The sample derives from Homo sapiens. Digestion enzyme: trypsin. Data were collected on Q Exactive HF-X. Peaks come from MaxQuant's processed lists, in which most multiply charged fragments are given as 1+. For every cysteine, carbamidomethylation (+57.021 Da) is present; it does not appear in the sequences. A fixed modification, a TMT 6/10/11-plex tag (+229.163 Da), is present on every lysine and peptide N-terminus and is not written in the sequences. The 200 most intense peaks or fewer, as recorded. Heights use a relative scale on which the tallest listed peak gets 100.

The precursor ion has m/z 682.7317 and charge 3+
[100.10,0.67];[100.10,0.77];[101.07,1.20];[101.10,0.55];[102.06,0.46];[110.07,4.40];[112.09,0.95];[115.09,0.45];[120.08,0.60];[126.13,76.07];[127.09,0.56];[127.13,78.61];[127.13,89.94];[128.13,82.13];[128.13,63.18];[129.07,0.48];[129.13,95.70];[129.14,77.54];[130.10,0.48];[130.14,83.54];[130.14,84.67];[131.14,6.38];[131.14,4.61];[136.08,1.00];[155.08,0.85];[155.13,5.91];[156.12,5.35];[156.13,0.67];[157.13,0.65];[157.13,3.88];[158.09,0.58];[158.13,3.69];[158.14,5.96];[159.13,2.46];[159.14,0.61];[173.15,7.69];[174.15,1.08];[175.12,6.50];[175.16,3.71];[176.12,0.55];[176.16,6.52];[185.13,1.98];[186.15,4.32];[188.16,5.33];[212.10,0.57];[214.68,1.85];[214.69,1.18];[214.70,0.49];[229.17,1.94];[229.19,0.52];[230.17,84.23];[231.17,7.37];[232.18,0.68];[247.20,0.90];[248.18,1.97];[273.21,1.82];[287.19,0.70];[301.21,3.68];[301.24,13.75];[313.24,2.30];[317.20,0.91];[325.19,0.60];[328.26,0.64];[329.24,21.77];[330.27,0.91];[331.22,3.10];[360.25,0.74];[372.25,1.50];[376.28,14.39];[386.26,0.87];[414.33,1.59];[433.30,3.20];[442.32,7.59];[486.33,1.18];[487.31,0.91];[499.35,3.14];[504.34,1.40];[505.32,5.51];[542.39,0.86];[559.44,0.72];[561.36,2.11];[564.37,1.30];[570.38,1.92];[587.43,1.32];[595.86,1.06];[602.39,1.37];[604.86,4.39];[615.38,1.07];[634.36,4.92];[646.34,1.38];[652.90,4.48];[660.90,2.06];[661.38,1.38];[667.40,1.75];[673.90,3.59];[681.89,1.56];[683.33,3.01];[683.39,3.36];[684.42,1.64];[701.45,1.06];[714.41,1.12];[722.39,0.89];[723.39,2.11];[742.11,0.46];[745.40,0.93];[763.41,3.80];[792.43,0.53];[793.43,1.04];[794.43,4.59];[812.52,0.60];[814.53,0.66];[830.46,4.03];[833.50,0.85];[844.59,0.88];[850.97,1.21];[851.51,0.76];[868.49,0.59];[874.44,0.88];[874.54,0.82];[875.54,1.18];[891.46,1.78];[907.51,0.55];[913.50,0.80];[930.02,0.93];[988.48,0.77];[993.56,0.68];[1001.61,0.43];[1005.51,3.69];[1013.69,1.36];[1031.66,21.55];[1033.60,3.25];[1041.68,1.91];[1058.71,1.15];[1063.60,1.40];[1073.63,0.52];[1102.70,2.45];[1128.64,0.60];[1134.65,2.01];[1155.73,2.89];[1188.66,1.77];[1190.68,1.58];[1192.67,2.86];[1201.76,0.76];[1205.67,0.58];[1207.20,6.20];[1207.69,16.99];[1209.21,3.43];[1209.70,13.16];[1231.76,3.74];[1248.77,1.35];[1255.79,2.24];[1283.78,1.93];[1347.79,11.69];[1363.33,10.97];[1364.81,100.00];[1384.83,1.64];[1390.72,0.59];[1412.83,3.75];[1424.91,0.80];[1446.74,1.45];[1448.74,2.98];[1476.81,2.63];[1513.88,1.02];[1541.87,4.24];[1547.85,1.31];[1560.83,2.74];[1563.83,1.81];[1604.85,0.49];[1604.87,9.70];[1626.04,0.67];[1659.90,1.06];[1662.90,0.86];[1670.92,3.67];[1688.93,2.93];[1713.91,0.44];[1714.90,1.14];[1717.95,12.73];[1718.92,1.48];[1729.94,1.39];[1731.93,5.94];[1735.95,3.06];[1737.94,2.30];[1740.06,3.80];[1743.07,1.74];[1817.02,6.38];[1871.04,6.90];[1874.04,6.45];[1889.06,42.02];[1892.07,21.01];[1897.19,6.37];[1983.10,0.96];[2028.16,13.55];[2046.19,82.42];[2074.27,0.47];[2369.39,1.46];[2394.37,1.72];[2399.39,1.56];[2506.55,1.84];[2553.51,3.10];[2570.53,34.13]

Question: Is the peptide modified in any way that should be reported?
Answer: No, none to report.

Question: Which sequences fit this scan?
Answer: VIGANKNQEEEK, probability 99%

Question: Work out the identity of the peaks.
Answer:
101.07	imm Q
102.06	imm E
126.13	tag reporter
127.13	tag reporter
127.13	tag reporter
128.13	tag reporter
128.13	tag reporter
129.13	tag reporter
129.14	tag reporter
130.14	tag reporter
130.14	tag reporter
131.14	tag reporter
131.14	tag reporter
230.17	intact tag
231.17	intact tag 13C
232.18	intact tag 13C2
301.24	a1
329.24	b1
376.28	y1
414.33	a2
442.32	b2
487.31	y2-H2O
499.35	b3
505.32	y2
542.39	a4
570.38	b4
634.36	y3
667.40	b5-NH3
684.42	b5
745.40	y4-H2O
763.41	y4
794.43	y10-NH3 2+
850.97	y11-NH3 2+
874.44	y5-NH3
891.46	y5
988.48	y6-NH3
1005.51	y6
1013.69	a6
1041.68	b6
1155.73	b7
1255.79	a8
1283.78	b8
1384.83	a9
1412.83	b9
1476.81	y8
1513.88	a10
1541.87	b10
1547.85	y9
1604.87	y10
1670.92	b11
1717.95	y11
2046.19	prec

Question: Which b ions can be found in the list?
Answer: b1, b2, b3, b4, b5, b6, b7, b8, b9, b10 and b11.

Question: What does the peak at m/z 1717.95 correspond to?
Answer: m/z 1717.95 is assigned as y11, that is, the last 11 residues (IGANKNQEEEK), charge 1+.

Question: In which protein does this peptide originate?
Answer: Thyroid hormone receptor-associated protein 3 (THRAP3, Q9Y2W1), residues 456 to 467.

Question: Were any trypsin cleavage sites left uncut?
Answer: 1; cleavage was missed after K6.